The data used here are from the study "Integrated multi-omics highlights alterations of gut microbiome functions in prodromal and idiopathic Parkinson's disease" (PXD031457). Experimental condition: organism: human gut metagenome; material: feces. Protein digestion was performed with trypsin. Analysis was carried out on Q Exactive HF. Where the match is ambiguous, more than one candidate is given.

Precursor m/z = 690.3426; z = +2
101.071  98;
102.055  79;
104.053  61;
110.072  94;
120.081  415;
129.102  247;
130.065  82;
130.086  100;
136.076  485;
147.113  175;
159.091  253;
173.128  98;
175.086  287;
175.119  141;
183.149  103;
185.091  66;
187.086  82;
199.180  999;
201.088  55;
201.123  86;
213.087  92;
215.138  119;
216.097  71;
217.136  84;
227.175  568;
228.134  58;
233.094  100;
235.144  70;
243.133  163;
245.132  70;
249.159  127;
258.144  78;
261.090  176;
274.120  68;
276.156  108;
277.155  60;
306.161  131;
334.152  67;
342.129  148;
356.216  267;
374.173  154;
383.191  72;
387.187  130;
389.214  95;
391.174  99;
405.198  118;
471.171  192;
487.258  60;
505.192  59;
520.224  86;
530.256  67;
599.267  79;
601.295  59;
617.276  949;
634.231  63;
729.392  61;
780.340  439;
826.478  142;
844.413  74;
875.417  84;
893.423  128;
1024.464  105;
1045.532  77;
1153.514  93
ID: LLEMIYPDEEK - near certain
Mods: none
Elemental formula: C62H98N12O21S
Precursor mass error: +1.2 ppm
Explained intensity: 70%
Bond coverage: 9 of 10
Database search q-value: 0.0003
Observed mass: 1378.671 Da
Peak assignments:
199.180	a(2)
617.276	y(5)
227.175	b(2)
136.076	imm Y
780.340	y(6)
356.216	b(3)
129.102	y(1)-18
471.171	int(PDEE)
261.090	int(EM)
147.113	y(1)
243.133	int(LE)
374.173	int(LEM)
342.129	int(PDE)
387.187	y(3)-18
893.423	y(7)
249.159	int(IY-28)
215.138	int(LE-28)
405.198	y(3)
276.156	y(2)
1024.464	y(8)
130.086	y(1)-17
233.094	int(EM-28)
1153.514	y(9)
213.087	int(PD)
520.224	y(4)
217.136	int(MI-28)
875.417	y(7)-18
102.055	imm E
599.267	y(5)-18
258.144	y(2)-18
245.132	int(MI)
185.091	int(PD-28)
104.053	imm M
277.155	int(IY)
487.258	b(4)
505.192	int(YPDE)